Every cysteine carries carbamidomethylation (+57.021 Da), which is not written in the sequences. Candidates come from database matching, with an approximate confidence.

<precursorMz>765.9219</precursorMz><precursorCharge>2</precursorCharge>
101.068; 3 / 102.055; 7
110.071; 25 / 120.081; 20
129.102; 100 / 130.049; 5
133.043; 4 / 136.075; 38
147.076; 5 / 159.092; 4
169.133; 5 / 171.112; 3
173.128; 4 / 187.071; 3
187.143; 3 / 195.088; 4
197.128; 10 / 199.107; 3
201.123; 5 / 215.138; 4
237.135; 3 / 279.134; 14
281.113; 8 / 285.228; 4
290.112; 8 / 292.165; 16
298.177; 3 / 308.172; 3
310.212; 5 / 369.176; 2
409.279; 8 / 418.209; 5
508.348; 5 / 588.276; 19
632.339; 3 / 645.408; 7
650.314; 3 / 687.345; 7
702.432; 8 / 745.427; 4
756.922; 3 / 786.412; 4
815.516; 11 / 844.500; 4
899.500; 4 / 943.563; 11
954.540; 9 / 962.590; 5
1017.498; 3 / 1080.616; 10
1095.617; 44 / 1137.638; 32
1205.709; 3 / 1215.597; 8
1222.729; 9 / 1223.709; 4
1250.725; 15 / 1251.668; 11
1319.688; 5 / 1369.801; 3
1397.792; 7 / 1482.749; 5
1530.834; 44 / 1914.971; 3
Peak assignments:
281.113,y2 +FD
588.276,y5 +HGL
687.345,y6 +V
786.412,y7 +V
899.500,y8 +I
1095.617,y10 +PV
1223.709,y11 +K
632.339,b6
745.427,b7 +I
844.500,b8 +V
943.563,b9 +V
1080.616,b10 +H
1137.638,b11 +G
1250.725,b12 +L
1397.792,b13 +F
1205.709,y11-18
290.112,b3-18
418.209,b4-18
1222.729,a12
1369.801,a13
1530.834,precursor
169.133,int PV-28
171.112,int GL
195.088,int HG
197.128,int PV
237.135,int VH
292.165,int YK
308.172,int HGL
310.212,int PVI
409.279,int PVIV
508.348,int PVIVV
645.408,int PVIVVH
110.071,imm H
120.081,imm F
136.075,imm Y
Ranking:
#1 GSYKPVIVVHGLFD	high, 99%
Modified residues: none
Calculated mass: 1529.8242 Da
Order not fixed by the main ion series: G1-Y3, P5-V6

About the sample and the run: Sample source (organism): Mus musculus. The sample: extract: 80% acetonitrile supernatant, HLB solid phase extraction, reduced and alkylated peptides. Peptides analyzed as is, no protease digest. Instrument = Q Exactive.